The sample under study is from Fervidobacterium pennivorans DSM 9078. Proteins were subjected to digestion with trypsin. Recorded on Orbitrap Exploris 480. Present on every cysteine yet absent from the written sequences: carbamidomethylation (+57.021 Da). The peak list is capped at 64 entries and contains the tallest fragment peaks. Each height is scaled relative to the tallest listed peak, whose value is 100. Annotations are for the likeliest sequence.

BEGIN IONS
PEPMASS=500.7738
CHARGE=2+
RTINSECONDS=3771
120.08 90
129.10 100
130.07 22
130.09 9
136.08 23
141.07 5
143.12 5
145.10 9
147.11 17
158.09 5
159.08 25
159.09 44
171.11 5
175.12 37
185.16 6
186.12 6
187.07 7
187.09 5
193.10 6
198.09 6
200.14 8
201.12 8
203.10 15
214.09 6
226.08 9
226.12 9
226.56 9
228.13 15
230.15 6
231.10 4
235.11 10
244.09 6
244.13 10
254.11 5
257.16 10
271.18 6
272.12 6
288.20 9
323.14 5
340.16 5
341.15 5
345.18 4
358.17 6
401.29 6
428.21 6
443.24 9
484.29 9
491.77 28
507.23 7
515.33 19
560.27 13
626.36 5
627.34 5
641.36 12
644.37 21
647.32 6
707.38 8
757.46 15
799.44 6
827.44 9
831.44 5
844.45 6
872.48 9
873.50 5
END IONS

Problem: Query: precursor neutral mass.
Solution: (m/z − 1.00728) × 2 = 999.533 Da.

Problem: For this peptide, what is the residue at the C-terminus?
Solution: R, that is, arginine.

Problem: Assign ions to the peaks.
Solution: y1+ (175.12), y2+ (288.20), y3+ (401.29), y4+ (515.33), y5+ (644.37), y6+ (757.46), y7+ (872.48), b2+ (244.09), y1-NH3+ (158.09), y2-NH3+ (271.18), y5-H2O+ (626.36), y5-NH3+ (627.34), b2-H2O+ (226.08), parent-H2O++ (491.77)

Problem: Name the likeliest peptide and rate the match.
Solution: QDLENLLR (very strong, 99%)